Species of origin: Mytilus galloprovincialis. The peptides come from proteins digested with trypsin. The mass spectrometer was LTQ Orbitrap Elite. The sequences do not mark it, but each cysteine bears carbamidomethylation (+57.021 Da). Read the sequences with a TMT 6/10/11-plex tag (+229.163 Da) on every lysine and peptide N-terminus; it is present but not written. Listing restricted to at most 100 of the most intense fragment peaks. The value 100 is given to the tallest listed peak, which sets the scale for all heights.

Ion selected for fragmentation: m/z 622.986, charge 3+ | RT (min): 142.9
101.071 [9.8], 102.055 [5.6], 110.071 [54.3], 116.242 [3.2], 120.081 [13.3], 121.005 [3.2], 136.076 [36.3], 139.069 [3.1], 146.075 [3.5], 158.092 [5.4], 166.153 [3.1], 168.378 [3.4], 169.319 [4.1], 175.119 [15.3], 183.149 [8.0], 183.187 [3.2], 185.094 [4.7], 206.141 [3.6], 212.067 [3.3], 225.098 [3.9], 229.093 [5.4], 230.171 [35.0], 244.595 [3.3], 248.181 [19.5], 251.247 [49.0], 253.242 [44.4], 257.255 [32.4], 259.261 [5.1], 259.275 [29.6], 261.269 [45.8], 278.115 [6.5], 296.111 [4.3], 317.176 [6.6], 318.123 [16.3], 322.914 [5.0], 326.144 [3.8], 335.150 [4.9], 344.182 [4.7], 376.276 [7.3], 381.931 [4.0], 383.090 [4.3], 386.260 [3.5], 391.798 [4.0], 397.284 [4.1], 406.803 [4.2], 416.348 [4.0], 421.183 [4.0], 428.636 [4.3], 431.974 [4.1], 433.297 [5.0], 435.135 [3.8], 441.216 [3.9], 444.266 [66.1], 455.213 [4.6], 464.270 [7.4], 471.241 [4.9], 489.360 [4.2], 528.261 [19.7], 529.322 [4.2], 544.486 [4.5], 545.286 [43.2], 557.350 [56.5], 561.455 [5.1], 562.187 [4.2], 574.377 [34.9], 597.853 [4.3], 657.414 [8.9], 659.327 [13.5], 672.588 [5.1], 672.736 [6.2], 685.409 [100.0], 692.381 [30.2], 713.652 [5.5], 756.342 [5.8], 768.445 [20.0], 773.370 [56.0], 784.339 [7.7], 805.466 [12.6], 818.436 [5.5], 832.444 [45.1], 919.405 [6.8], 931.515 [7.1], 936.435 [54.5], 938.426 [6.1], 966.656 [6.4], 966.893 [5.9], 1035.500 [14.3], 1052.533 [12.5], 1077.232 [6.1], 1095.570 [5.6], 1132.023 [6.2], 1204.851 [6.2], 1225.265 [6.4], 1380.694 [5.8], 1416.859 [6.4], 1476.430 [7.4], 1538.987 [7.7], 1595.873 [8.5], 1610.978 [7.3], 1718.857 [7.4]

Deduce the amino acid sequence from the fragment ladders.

For the precursor at m/z 622.986 in charge state 3+, the neutral mass is 1865.936 Da.

From the C-terminus, the y series, with water plus one proton (19.018) as its origin:
y1 175.119: +156.101 = R
y2 335.150: +160.031 = C(+57.02)
y4 545.286: +210.136 = possibly L/I + P (order not shown)
y5 659.327: +114.041 = N
y6 773.370: +114.043 = N
y7 936.435: +163.065 = Y
y8 1035.500: +99.065 = V
The last y ion falls 831.44 short of MH+, which corresponds to an unassigned stretch

b-ion ladder, read starting at the N-terminus, from a single proton (1.007):
b2 444.266: +443.259 = possibly D + V, after taking off the terminal +229.16 (order not shown)
b3 557.350: +113.084 = L/I
b4 685.409: +128.059 = Q
b5 832.444: +147.035 = M(+15.99)
b6 931.515: +99.071 = V

The steps fix <443.259>LQM[Oxidation]VYNN<210.136>CR, where a mass stands for residues that they leave open. I and L are not distinguished.

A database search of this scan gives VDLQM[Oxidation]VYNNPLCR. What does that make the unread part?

- [TMT6plex]-VD: calculated 443.258, observed 443.259
- PL: calculated 210.137, observed 210.136
Peptide mass: 1865.933 Da (calculated).

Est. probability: 0.99
Marked peaks:
685.409  b4
444.266  b2
557.350  b3
773.370  y6
936.435  y7
832.444  b5
545.286  y4
136.076  imm Y
230.171  intact tag
768.445  b5-CH4SO
528.261  y4-NH3
318.123  y2-NH3
175.119  y1
1035.500  y8
659.327  y5
101.071  imm Q
657.414  a4
931.515  b6
919.405  y7-NH3
278.115  int(YN)
756.342  y6-NH3
229.093  int(NN)
158.092  y1-NH3
335.150  y2
326.144  int(NNP)